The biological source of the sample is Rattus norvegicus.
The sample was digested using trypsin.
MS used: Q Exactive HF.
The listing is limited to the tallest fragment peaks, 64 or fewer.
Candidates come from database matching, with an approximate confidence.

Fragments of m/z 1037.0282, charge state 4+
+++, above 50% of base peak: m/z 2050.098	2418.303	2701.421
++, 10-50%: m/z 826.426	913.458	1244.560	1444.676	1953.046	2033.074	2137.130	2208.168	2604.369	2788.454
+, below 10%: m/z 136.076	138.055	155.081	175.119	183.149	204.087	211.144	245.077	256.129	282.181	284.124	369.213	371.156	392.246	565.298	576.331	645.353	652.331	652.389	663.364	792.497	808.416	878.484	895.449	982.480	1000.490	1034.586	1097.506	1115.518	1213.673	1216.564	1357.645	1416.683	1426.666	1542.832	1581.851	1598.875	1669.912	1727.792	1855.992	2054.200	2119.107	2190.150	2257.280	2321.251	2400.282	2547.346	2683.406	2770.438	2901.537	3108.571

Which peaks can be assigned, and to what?
y1 +R = 175.119; y5 = 652.389; y7 +PE = 878.484; y8 +R = 1034.586; y14 = 1598.875; y15 +A = 1669.912; y16 +W = 1855.992; y17 +P = 1953.046; y18 +P = 2050.098; y19 +S = 2137.130; y20 +A = 2208.168; y21 +L = 2321.251; y22 +P = 2418.303; y23 +E = 2547.346; y24 +G = 2604.369; y25 +P = 2701.421; y26 +S = 2788.454; y27 +L = 2901.537; b1 +(+304.21)-S = 392.246; b3 +PS = 576.331; b4 +S = 663.364; b5 +Y = 826.426; b6 +S = 913.458; b7 +S = 1000.490; b8 +D = 1115.518; b9 +E = 1244.560; b10 +L = 1357.645; b11 +S = 1444.676; b14 +PGE = 1727.792; y14-NH3 = 1581.851; y18-NH3 = 2033.074; y19-H2O = 2119.107; y20-H2O = 2190.150; y22-H2O = 2400.282; y25-H2O = 2683.406; y26-H2O = 2770.438; b4-H2O = 645.353; b5-H2O = 808.416; b6-H2O = 895.449; b7-H2O = 982.480; b8-H2O = 1097.506; b11-H2O = 1426.666; a9 = 1216.564; a11 = 1416.683; internal PG = 155.081; internal PL-CO = 183.149; internal PL = 211.144; internal DE = 245.077; internal ASP = 256.129; internal PLA = 282.181; internal PGE = 284.124; internal PLAS = 369.213; internal SPGE = 371.156; internal PGEPLA = 565.298; immonium Y = 136.076

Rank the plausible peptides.
(+304.21)-SPSSYSSDELSPGEPLASPPWAPLGAPERPEHLLNR
Confidence: 99%
Close rivals: none found

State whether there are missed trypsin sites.
No site was missed.

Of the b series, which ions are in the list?
b1, b3, b4, b5, b6, b7, b8, b9, b10, b11 and b14.

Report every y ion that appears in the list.
y1, y5, y7, y8, y14, y15, y16, y17, y18, y19, y20, y21, y22, y23, y24, y25, y26 and y27.

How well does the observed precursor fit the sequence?
Expected m/z 1037.0279; deviation +0.3 ppm.